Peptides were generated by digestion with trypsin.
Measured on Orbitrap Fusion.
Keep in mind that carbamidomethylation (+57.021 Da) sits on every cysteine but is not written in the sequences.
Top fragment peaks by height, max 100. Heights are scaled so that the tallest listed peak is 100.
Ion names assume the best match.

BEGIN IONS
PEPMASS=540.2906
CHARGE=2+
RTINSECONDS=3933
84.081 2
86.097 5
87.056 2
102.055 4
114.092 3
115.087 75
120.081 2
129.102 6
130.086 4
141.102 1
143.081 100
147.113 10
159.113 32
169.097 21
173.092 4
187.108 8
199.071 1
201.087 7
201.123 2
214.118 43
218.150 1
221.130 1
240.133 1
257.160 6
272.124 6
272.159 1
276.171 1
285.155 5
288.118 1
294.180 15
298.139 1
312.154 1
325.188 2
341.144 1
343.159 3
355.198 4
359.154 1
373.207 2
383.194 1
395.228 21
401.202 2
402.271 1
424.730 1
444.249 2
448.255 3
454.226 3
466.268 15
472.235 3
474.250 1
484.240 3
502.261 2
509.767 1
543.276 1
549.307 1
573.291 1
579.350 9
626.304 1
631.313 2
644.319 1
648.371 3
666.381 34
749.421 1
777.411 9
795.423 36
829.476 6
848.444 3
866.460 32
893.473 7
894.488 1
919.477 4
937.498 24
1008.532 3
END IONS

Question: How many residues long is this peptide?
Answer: Number of residues: 11.

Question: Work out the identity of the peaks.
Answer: y1 147.113, y2 294.180, y3 395.228, y4 466.268, y5 579.350, y6 666.381, y7 795.423, y8 866.460, y9 937.498, y10 1008.532, b2 143.081, b3 214.118, b4 285.155, y1-H2O 129.102, y1-NH3 130.086, y2-H2O 276.171, y4-H2O 448.255, y6-H2O 648.371, y7-H2O 777.411, y8-H2O 848.444, y8-H2O++ 424.730, a2 115.087, a4 257.160, internal AT 173.092, internal AE 201.087, internal SL 201.123, internal AAE 272.124, internal SLA 272.159, internal AES 288.118, internal AAAE 343.159, internal AAES 359.154, internal SLAT 373.207, internal AESL 401.202, Imm-K-NH3 84.081, Imm-L/I 86.097, Imm-E 102.055, Imm-F 120.081

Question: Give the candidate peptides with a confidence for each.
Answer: AAAAESLATFK (prob. 99%)

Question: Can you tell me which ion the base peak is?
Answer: That peak, m/z 143.081, is b2: the first 2 residues (AA), charge 1+.

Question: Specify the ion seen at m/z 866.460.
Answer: Peak at m/z 866.460, assigned y8: the last 8 residues (AESLATFK), charge 1+.